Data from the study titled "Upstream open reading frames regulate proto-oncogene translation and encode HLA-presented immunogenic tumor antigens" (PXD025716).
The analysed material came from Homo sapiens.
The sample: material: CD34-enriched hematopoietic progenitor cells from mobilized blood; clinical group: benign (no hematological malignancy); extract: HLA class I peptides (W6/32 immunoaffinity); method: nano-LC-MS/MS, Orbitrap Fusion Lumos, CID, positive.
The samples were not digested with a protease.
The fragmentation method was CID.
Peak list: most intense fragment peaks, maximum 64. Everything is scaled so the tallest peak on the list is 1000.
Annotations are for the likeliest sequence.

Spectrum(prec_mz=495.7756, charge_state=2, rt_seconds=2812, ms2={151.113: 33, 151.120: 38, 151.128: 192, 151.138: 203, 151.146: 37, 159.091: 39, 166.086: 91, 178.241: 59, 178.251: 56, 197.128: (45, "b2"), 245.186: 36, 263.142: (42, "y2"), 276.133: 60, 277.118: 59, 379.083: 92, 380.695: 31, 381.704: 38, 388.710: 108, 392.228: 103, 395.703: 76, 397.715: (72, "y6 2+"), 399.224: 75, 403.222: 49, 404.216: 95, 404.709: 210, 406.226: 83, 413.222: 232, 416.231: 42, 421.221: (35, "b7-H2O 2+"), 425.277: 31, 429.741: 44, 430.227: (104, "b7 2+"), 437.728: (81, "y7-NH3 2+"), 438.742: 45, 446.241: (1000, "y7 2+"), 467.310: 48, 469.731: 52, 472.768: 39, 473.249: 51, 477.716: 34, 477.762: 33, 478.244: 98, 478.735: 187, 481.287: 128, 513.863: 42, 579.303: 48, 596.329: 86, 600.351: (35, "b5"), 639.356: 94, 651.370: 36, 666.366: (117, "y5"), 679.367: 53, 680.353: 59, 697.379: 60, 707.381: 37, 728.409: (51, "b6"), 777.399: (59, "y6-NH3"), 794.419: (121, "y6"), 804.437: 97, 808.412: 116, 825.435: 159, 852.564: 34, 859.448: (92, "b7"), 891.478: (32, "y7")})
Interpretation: VPQFKQML
Confidence in the match: 99%
Explained intensity: 33%
Backbone bonds with an ion: 6 of 7
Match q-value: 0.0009
Protein: Protein DOP1B (DOP1B, Q9Y3R5)
Residues: 689-696
Species: Homo sapiens
Stretches of unproven order: F4-K5
Probably co-isolated: WPRGVTQF (2+), giving 166.086 (y1); 596.329 (b5); 697.379 (b6); 707.381 (y6); 804.437 (y7); 825.435 (b7)